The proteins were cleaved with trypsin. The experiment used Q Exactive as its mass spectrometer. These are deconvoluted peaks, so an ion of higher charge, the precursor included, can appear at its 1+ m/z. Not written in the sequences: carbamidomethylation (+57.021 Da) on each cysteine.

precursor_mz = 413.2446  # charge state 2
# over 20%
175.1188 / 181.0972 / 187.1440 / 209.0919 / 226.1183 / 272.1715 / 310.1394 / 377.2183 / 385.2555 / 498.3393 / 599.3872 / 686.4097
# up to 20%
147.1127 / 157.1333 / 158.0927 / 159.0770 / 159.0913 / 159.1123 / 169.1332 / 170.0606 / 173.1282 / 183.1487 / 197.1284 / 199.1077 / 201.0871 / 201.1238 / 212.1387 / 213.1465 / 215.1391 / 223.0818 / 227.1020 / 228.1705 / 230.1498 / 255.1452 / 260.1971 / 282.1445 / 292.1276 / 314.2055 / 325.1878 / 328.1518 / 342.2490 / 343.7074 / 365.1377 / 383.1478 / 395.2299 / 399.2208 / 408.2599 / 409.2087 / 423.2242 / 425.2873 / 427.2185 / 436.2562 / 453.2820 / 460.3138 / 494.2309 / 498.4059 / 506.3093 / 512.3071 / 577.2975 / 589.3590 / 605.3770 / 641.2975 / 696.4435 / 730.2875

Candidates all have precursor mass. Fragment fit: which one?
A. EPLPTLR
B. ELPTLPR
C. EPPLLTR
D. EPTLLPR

Choose D, EPTLLPR.

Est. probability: 0.99
Peak annotations:
- y1-NH3, 158.0927
- y1, 175.1188
- int. TL-CO, 187.1440
- int. TL-H2O, 197.1284
- a2, 199.1077
- b2-H2O, 209.0919
- int. TL, 215.1391
- b2, 227.1020
- y2-NH3, 255.1452
- y2, 272.1715
- b3-H2O, 310.1394
- b3, 328.1518
- y3, 385.2555
- b4-H2O, 423.2242
- y4, 498.3393
- y5, 599.3872
- y6, 696.4435